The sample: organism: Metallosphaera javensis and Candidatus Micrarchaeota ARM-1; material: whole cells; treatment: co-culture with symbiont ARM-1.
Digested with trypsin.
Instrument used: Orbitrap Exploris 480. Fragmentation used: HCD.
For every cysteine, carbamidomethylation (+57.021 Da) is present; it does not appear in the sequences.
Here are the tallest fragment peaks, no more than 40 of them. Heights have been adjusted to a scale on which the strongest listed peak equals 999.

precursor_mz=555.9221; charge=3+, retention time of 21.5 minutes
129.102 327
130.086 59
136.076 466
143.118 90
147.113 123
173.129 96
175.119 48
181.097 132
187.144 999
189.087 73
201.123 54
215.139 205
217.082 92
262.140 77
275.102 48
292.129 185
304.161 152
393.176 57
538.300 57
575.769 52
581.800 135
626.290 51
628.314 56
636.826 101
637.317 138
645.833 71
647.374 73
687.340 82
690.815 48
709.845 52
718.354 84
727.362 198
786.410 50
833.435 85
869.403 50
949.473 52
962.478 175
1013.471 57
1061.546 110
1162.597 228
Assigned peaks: y_1 (175.12); y_2 (304.16); y_8 (1013.47); y_9++ (575.77); y_10++ (626.29); y_11++ (690.82); y_6-CH4SO (687.34); y_7-CH4SO (786.41); y_8-CH4SO (949.47); imm. Y (136.08)
Suggested sequence: DGIETHYVGM(ox)KDER
Estimated probability: 0.90
Modified residues: oxidation on M10
Monoisotopic mass: 1664.7464 Da
Share of listed intensity explained: 20%
Precursor neutral mass: 1664.744 Da
Order not shown by the fragments: D1-I3, Y7-D12